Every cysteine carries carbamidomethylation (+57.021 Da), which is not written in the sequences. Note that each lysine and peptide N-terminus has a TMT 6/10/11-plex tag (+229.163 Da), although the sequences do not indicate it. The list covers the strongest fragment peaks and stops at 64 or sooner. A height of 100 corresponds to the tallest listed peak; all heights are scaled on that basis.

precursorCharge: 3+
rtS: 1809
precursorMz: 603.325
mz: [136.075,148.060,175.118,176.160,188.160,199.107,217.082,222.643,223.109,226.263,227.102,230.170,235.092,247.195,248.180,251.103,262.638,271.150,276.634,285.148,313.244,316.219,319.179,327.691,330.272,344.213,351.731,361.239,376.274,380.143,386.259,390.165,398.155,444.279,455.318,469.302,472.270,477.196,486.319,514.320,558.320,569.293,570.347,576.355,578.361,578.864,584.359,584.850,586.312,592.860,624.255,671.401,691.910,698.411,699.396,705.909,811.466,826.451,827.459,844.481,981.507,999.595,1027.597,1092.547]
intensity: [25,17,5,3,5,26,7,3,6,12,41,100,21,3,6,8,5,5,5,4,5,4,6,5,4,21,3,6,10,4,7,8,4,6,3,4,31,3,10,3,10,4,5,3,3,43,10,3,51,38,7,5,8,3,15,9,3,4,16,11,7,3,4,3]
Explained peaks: 148.06: y1 +E, 235.09: y2 +S, 398.16: y3 +Y, 624.26: y5 +PE, 981.51: y6 +K, 344.21: b1 +N, 472.27: b2 +Q, 586.31: b3 +N, 699.40: b4 +I, 827.46: b5 +Q, 592.86: b6++ +K, 705.91: b8++ +PE, 217.08: y2-H2O, 380.14: y3-H2O, 1092.55: y7-NH3, 569.29: b3-NH3, 316.22: a1, 444.28: a2, 558.32: a3, 671.40: a4, 199.11: internal PE-CO, 223.11: internal YS-CO, 227.10: internal PE, 251.10: internal YS, 390.17: internal PEY, 455.32: internal KP, 477.20: internal PEYS, 584.36: internal KPE, 136.08: imm Y, 230.17: tag ion
Hits:
#1 NQNIQKPEYSE [firm, 99%]
Theoretical neutral mass: 1806.9518 Da; Matched intensity: 71%; Bonds covered: 9 of 10; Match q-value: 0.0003; Protein's organism: Homo sapiens; Order taken from the database: P7-E8

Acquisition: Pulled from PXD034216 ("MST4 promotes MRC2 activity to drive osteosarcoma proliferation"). Source organism: Homo sapiens. Sample details: strain: SaOS-2; material: osteosarcoma cells; tmt mix: MST4 overexpression and empty vector control, three replicates each. Digest: trypsin. Note that the data were acquired on Orbitrap Fusion with HCD fragmentation.